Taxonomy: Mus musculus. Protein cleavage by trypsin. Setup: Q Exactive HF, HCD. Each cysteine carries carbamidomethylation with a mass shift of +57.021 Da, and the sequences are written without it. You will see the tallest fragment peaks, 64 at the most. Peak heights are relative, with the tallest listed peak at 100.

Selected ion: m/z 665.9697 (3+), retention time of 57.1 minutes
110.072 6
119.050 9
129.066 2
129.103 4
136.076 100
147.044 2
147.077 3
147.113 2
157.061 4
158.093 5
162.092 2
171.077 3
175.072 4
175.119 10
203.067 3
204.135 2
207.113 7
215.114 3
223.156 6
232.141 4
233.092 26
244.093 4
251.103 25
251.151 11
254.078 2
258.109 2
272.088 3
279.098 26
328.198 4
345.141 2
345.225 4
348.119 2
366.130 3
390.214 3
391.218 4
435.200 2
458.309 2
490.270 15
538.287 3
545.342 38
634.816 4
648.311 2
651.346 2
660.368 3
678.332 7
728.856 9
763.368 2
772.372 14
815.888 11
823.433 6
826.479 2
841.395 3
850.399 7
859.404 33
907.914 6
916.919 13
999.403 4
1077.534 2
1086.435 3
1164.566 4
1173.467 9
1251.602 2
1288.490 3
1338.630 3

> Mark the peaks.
[(175.119, "y1 +R"), (232.141, "y2 +G"), (345.225, "y3 +L"), (458.309, "y4 +L"), (545.342, "y5 +S"), (660.368, "y6 +D"), (823.433, "y7 +Y"), (490.270, "y8++ +R"), (634.816, "y11++ +SSD"), (678.332, "y12++ +S"), (728.856, "y13++ +T"), (772.372, "y14++ +S"), (815.888, "y15++ +S"), (859.404, "y16++ +S"), (916.919, "y17++ +D"), (279.098, "b2 +YD"), (366.130, "b3 +S"), (1173.467, "b11"), (158.093, "y1-NH3"), (215.114, "y2-NH3"), (328.198, "y3-NH3"), (1077.534, "y9-NH3"), (1164.566, "y10-NH3"), (1251.602, "y11-NH3"), (1338.630, "y12-NH3"), (763.368, "y14-H2O++"), (850.399, "y16-H2O++"), (907.914, "y17-H2O++"), (348.119, "b3-H2O"), (251.103, "a2"), (147.077, "internal SS-CO"), (157.061, "internal SS-H2O"), (175.072, "internal SS"), (203.067, "internal DS"), (435.200, "internal DRY"), (136.076, "immonium Y")]

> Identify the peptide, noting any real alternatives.
YDSSSTSSSDRYDSLLGR
Confidence: 99%

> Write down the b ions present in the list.
b2, b3 and b11.

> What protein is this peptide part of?
Protein phosphatase 1 regulatory subunit 12A (Ppp1r12a, Q9DBR7), residues 889 to 906.